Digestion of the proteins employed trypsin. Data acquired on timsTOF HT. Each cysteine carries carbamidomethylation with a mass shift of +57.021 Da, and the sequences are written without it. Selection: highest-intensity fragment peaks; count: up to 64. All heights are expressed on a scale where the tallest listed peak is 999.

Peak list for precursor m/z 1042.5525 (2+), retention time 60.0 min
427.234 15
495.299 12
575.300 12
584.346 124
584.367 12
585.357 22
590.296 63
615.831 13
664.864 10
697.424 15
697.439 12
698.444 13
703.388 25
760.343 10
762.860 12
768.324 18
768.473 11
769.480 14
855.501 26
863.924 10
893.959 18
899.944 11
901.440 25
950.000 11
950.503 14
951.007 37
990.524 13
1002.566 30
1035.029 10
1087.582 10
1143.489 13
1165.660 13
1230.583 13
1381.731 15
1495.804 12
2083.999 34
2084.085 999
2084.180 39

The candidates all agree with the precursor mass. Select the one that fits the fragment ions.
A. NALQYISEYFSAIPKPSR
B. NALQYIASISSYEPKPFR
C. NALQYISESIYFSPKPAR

NALQYISEYFSAIPKPSR, labeled A.

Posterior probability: 0.99
Annotated peaks: [(584.35, "y5+"), (697.44, "y6+"), (768.47, "y7+"), (855.50, "y8+"), (1002.57, "y9+"), (1381.73, "y12+"), (950.00, "y16++"), (427.23, "b4+"), (590.30, "b5+"), (703.39, "b6+"), (901.44, "b8-H2O+"), (2084.09, "p+"), (950.50, "y16++ isotope")]